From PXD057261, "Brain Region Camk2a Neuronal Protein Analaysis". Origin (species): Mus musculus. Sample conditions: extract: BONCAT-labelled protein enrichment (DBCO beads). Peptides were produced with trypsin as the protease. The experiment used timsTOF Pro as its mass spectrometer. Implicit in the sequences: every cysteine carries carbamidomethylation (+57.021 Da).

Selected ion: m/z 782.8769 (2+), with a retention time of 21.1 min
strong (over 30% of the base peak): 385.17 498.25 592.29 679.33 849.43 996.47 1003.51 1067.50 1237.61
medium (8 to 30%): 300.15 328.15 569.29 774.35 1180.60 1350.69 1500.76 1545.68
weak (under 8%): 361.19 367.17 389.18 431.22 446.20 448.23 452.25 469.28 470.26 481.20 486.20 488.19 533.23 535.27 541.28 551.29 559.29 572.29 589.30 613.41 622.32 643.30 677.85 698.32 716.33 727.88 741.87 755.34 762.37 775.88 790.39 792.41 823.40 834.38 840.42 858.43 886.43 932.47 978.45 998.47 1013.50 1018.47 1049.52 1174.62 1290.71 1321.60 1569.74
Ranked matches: {"[Formyl]-ADIGIAM[Oxidation]GISGSDVSK": "90%"}
Mods: formylation on the N-terminus and oxidation on M7 | Formula: C64H109N17O26S | Theoretical neutral mass: 1563.7450 Da | Mass error: -3.7 ppm | Share of listed intensity explained: 84% | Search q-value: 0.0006 | From protein: Sodium/potassium-transporting ATPase subunit alpha-2 (Atp1a2, Q6PIE5) | Location: 725-740 | Organism: Mus musculus | Precursor neutral mass: 1563.739 Da
Annotated peaks:
300.15  a3
328.15  b3
385.17  b4
431.22  y4-NH3
448.23  y4
470.26  a5
498.25  b5
535.27  y5
551.29  b6-H2O
569.29  b6
592.29  y6
679.33  y7
698.32  b7-H2O
716.33  b7
755.34  b8-H2O
774.35  precursor-NH3²⁺
792.41  y8
849.43  y9
858.43  a9
886.43  b9
932.47  y10-CH4SO
978.45  y10-H2O
996.47  y10
1003.51  y11-CH4SO
1067.50  y11
1180.60  y12
1237.61  y13
1350.69  y14